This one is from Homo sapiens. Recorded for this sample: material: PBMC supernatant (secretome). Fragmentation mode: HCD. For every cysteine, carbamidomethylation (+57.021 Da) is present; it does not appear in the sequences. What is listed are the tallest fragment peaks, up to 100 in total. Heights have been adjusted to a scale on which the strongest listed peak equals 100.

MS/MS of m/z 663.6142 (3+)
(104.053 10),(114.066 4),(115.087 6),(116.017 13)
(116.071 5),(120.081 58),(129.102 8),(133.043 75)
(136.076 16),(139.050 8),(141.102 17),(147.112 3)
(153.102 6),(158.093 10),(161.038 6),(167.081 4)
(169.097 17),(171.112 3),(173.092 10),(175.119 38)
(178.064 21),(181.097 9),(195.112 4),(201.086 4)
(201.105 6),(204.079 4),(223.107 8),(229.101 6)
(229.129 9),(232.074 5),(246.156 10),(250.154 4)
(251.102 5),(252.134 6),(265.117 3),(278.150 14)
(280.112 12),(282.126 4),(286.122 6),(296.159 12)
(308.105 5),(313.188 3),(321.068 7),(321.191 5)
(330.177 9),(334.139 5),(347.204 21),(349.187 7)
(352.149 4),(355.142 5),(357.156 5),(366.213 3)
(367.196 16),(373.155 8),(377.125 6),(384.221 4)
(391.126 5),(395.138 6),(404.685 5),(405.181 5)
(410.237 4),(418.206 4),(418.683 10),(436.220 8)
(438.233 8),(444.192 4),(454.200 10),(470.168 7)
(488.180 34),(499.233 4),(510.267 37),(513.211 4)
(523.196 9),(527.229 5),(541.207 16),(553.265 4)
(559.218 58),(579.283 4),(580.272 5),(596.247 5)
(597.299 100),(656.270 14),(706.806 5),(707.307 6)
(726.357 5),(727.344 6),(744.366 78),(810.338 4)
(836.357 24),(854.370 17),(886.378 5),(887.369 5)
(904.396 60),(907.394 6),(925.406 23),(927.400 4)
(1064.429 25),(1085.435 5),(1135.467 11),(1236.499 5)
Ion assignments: immonium M at 104.053; immonium F at 120.081; immonium C(cam) at 133.043; immonium Y at 136.076; a(2) at 141.102; y(1)-NH3 at 158.093; b(2) at 169.097; internal-TA at 173.092; y(1) at 175.119; internal-PP at 195.112; internal-PM-CO at 201.105; internal-AC-CO at 204.079; internal-SY-CO at 223.107; internal-PM at 229.101; y(2)-NH3 at 229.129; internal-AC at 232.074; y(2) at 246.156; internal-SY at 251.102; internal-YT at 265.117; internal-PPT-H2O at 278.150; internal-CF-CO at 280.112; b(3)-H2O at 282.126; internal-PMG at 286.122; internal-PPT at 296.159; internal-CF at 308.105; internal-CC at 321.068; y(3)-NH3 at 330.177; internal-SYT-H2O at 334.139; y(3) at 347.204; internal-SYT at 352.149; b(4) at 357.156; internal-PPTA at 367.196; internal-PMGS at 373.155; internal-CFS-H2O at 377.125; internal-MGSD at 391.126; internal-CFS at 395.138; b(5) at 444.192; internal-PMGSD at 488.180; y(4) at 510.267; internal-PPTAC at 527.229; b(6)-H2O at 541.207; b(6) at 559.218; y(5)-H2O at 579.283; y(5)-NH3 at 580.272; y(5) at 597.299; b(7) at 656.270; y(12)-H2O^2+ at 706.806; y(12)-H2O^2+ iso1 at 707.307; y(6)-H2O at 726.357; y(6)-NH3 at 727.344; y(6) at 744.366; b(9)-H2O at 836.357; b(9) at 854.370; y(7)-H2O at 886.378; y(7)-NH3 at 887.369; y(7) at 904.396; b(10)-H2O at 907.394; b(10) at 925.406; y(8) at 1064.429; b(11) at 1085.435; y(9) at 1135.467
What it could be:
1. APMGSDPPTACCFSYTAR (secure, 99%)
Precursor error: -0.9 ppm
Observed mass: 1987.821 Da
Stretches of unproven order: A1-P2, M3-G4, P8-T9